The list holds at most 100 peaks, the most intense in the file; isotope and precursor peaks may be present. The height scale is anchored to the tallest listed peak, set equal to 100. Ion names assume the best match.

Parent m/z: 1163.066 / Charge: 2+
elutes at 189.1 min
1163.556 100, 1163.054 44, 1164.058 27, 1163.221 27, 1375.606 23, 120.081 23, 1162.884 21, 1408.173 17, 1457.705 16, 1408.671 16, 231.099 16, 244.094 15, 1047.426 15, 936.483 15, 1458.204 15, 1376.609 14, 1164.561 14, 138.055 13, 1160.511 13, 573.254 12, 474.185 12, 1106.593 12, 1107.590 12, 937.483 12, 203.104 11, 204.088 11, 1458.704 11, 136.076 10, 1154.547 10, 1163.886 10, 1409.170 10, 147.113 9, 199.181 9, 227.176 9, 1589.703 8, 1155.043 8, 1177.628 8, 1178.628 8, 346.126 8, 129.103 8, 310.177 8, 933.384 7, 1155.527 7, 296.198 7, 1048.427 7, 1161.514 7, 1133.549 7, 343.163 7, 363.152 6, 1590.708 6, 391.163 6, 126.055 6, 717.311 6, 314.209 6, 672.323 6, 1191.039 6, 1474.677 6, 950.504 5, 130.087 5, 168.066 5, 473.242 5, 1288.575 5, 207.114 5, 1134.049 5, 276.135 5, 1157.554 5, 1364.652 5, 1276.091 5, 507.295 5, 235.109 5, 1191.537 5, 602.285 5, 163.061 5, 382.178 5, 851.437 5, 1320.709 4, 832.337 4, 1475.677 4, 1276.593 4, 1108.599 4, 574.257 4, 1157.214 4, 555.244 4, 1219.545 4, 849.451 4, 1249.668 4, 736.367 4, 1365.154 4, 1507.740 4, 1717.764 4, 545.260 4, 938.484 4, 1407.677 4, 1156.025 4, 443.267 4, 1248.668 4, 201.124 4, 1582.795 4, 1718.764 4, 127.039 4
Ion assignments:
147.11	y1 +K
310.18	y2 +Y
473.24	y3 +Y
602.29	y4 +E
717.31	y5 +D
832.34	y6 +D
933.38	y7 +T
1047.43	y8 +N
1160.51	y9 +L
1288.58	y10 +Q
1375.61	y11 +S
1474.68	y12 +V
1589.70	y13 +D
1717.76	y14 +Q
227.18	b2 +IL
314.21	b3 +S
851.44	b7
950.50	b8 +V
129.10	y1-H2O
130.09	y1-NH3
296.20	b3-H2O
443.27	b4-H2O
199.18	a2
1154.55	precursor-NH3++
1163.05	precursor++
343.16	QDV internal
382.18	SFF internal
391.16	FQD internal
120.08	immonium F
136.08	immonium Y
1048.43	y8 M+1
1155.04	precursor-NH3++ M+1
1161.51	y9 M+1
1163.56	precursor++ M+1
1164.06	precursor++ M+2
1164.56	precursor++ M+3
1376.61	y11 M+1
1475.68	y12 M+1
1590.71	y13 M+1
1718.76	y14 M+1
Putative peptide: ILSFFQDVSQLNTDDEYYK
Confidence: firm
PTMs: none | Bonds covered: 16 of 18 | Neutral mass: 2324.117 Da | Order not fixed by the main ion series: none

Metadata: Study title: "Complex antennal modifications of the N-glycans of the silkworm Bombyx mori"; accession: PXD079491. Taxonomy: Bombyx mori. Sample conditions: extract: HILIC glycopeptide enrichment, trypsin in-solution digest. The enzyme used for digestion was trypsin. MS/MS on Q Exactive HF, fragmentation by HCD.